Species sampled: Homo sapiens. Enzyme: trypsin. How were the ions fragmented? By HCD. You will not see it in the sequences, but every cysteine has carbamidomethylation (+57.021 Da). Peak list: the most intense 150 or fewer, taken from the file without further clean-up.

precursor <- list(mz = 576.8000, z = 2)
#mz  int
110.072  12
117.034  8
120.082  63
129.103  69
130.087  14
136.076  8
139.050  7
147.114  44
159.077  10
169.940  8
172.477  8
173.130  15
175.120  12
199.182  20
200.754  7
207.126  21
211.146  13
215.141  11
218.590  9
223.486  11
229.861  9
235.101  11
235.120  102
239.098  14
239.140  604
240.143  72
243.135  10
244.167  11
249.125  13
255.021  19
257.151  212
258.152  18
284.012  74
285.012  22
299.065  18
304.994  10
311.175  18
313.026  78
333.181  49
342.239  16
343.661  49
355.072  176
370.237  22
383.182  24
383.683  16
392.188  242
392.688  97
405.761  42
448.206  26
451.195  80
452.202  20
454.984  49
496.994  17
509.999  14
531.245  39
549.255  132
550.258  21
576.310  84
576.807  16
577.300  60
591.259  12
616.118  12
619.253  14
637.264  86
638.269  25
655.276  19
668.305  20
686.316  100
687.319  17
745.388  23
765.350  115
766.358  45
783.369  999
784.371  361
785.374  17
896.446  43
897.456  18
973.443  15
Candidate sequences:
1. (ac)-TLIPHTDGEK (90%)
Elemental formula: C50H81N13O18
Theoretical neutral mass: 1151.5823 Da
Intensity explained: 79%
Bond coverage: 7 of 9
Protein match: Transcription factor AP-4 (TFAP4, Q01664)
Residues: 73-82
Precursor neutral mass: 1151.585 Da
Peaks accounted for: imm. H 110.072, y1-H2O+ 129.103, y1-NH3+ 130.087, y1+ 147.114, int PH-CO 207.126, int IP 211.146, int PH 235.120, b2-H2O+ 239.140, b2-H2O+ M+1 240.143, b2+ 257.151, b2+ M+1 258.152, y3+ 333.181, a3+ 342.239, y6++ 343.661, b3+ 370.237, y7-H2O++ 383.182, y7-H2O++ M+1 383.683, y7++ 392.188, y7++ M+1 392.688, y4+ 448.206, int PHTD 451.195, int PHTD M+1 452.202, y5-H2O+ 531.245, y5+ 549.255, y5+ M+1 550.258, prec++ 576.807, int PHTDGE 637.264, int PHTDGE M+1 638.269, y6-H2O+ 668.305, y6+ 686.316, y6+ M+1 687.319, y7-H2O+ 765.350, y7-H2O+ M+1 766.358, y7+ 783.369, y7+ M+1 784.371, y7+ M+2 785.374, y8+ 896.446, y8+ M+1 897.456